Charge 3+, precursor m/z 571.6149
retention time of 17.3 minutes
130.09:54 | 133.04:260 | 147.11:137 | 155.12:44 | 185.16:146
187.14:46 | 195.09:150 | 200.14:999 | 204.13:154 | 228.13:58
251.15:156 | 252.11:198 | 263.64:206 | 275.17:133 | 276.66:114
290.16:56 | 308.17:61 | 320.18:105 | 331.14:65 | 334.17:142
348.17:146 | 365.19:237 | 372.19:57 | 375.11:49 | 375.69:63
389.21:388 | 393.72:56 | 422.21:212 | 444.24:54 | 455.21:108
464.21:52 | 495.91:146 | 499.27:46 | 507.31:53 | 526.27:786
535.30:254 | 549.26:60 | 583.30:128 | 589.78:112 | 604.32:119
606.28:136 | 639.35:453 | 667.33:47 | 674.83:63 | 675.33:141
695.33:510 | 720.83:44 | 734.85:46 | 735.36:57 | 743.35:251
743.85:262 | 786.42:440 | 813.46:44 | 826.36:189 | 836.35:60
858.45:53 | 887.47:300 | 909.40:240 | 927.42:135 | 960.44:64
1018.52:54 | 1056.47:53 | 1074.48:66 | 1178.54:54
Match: [+57.0215]-GLHGIC[+57.0215]MTFLHNAGK
Confidence: 65%
Observed mass: 1711.823 Da
Ions assigned: 130.09 -> y1-17, 133.04 -> imm C(cam), 147.11 -> y1, 195.09 -> internal HG, 200.14 -> a2, 204.13 -> y2, 228.13 -> b2, 251.15 -> internal LH, 252.11 -> internal HN, 263.64 -> y5^2, 275.17 -> y3, 308.17 -> internal LHG, 320.18 -> y6^2, 331.14 -> internal GIC[+57.0215], 348.17 -> b6^2, 365.19 -> b3, 372.19 -> y4-17, 389.21 -> y4, 393.72 -> y7^2, 422.21 -> b4, 444.24 -> y8^2, 455.21 -> b8-18^2, 464.21 -> b8^2, 495.91 -> y13^3, 507.31 -> a5, 526.27 -> y5, 535.30 -> b5, 589.78 -> y10^2, 639.35 -> y6, 667.33 -> a6, 674.83 -> y12^2, 695.33 -> b6, 734.85 -> y13-17^2, 735.36 -> y13-17^2 13C, 743.35 -> y13^2, 743.85 -> y13^2 13C, 786.42 -> y7, 826.36 -> b7, 887.47 -> y8, 909.40 -> b8-18, 927.42 -> b8, 1018.52 -> y9, 1056.47 -> b9-18, 1074.48 -> b9, 1178.54 -> y10

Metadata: Peptides were produced with trypsin as the protease. Mass spectrometer Q Exactive, fragmentation HCD.